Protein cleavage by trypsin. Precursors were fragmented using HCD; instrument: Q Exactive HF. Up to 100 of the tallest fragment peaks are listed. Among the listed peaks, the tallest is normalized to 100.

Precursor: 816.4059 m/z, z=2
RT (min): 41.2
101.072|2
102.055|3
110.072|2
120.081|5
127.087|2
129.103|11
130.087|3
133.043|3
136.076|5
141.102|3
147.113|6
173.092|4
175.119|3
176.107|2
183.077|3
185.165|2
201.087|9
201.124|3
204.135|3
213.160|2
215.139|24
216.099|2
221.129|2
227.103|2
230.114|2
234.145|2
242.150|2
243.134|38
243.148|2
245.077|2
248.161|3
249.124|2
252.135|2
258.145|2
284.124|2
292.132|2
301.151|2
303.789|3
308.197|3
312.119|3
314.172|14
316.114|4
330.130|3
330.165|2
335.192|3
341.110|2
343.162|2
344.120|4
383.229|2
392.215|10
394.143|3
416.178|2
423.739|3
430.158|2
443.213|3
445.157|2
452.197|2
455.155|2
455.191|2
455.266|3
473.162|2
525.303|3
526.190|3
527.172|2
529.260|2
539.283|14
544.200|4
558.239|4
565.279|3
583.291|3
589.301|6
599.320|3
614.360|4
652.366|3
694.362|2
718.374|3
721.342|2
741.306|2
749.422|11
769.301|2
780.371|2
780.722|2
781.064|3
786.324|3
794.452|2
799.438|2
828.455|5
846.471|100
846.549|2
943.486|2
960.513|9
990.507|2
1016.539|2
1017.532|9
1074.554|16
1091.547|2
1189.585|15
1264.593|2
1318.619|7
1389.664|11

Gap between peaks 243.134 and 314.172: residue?
The separation is 71.038, consistent with alanine (A) at residue mass 71.037.

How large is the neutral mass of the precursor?
The calculation (m/z − 1.00728) × 2 returns 1630.797 Da.

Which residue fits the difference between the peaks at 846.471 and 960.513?
Between the peaks lies a gap of 114.042, matching asparagine (N), for which the residue mass is 114.043.

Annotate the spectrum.
imm E 102.055 | imm F 120.081 | y1-H2O+ 129.103 | y1-NH3+ 130.087 | y1+ 147.113 | internal EA-CO 173.092 | internal EA-H2O 183.077 | internal EA 201.087 | a2+ 215.139 | b2+ 243.134 | internal ED 245.077 | y2+ 248.161 | internal PPL 308.197 | internal EAE-H2O 312.119 | b3+ 314.172 | internal AED 316.114 | internal EAE 330.130 | y3+ 335.192 | internal DGGN 344.120 | y4+ 392.215 | y8++ 423.739 | b4+ 443.213 | internal EAED 445.157 | internal PPLF 455.266 | y5+ 539.283 | b5+ 558.239 | internal PPLFGS 599.320 | y6+ 652.366 | y7+ 749.422 | b8-NH3+ 769.301 | b8+ 786.324 | y8-H2O+ 828.455 | y8+ 846.471 | y9-NH3+ 943.486 | y9+ 960.513 | y10+ 1017.532 | y11+ 1074.554 | y12+ 1189.585 | y13+ 1318.619 | y14+ 1389.664

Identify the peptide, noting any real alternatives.
IEAEDGGNPPLFGSTK - highly likely, 90%

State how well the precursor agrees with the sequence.
Taking 816.3992 as the calculated m/z, the error equals +8.2 ppm.

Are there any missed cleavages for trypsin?
No missed cleavages.

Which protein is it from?
Protocadherin-like protein (LOC116305383, A0A6P8IZC5, Actinia tenebrosa), residues 217 to 232.